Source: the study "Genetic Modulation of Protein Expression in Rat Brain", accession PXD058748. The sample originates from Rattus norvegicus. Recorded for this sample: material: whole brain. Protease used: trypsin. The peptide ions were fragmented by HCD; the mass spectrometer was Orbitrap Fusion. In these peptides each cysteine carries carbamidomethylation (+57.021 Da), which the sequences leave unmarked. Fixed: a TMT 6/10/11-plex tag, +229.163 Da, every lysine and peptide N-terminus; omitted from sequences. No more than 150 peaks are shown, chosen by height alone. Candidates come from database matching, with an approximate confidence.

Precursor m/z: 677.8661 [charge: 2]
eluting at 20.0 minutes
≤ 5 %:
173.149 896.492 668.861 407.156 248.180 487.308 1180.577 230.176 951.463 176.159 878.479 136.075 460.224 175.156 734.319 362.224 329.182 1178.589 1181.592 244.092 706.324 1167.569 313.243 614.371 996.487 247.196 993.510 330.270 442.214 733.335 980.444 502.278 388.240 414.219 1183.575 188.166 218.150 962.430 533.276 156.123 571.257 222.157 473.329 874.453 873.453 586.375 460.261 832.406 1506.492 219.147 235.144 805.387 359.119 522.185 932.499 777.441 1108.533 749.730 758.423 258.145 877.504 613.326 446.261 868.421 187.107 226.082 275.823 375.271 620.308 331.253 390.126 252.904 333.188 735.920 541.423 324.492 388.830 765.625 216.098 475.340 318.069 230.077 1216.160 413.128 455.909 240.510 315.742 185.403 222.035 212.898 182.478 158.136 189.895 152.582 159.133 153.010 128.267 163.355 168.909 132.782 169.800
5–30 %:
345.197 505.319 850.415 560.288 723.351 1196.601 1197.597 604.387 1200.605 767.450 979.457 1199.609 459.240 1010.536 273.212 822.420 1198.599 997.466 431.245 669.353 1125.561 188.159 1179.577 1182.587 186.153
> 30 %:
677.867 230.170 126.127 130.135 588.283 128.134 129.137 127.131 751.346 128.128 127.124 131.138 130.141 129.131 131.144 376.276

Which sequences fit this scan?
DNEYVEK
Match confidence: 99%
Not ruled out: none

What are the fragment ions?
126.127: reporter ion
127.124: reporter ion
127.131: reporter ion
128.128: reporter ion
128.134: reporter ion
129.131: reporter ion
129.137: reporter ion
130.135: reporter ion
130.141: reporter ion
131.138: reporter ion
131.144: reporter ion
136.075: imm(Y)
216.098: internal NE-CO
226.082: internal NE-H2O
230.170: whole tag
244.092: internal NE
345.197: b1
376.276: y1
407.156: internal NEY
431.245: a2
442.214: b2-NH3
459.240: b2
487.308: y2-H2O
505.319: y2
560.288: a3
571.257: b3-NH3
586.375: y3-H2O
588.283: b3
604.387: y3
668.861: prec-H2O²⁺
669.353: prec-NH3²⁺
677.867: prec²⁺
723.351: a4
733.335: b4-H2O
734.319: b4-NH3
751.346: b4
767.450: y4
822.420: a5
832.406: b5-H2O
850.415: b5
878.479: y5-H2O
896.492: y5
951.463: a6
962.430: b6-NH3
979.457: b6
993.510: y6-NH3
1010.536: y6

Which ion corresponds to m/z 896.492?
m/z 896.492 is assigned as y5, that is, the last 5 residues (EYVEK), charge 1+.

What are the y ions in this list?
y1, y2, y3, y4, y5 and y6.

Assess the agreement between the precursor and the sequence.
Error in ppm: -0.4 (calculated m/z 677.8664).

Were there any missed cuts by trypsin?
Missed sites: 0.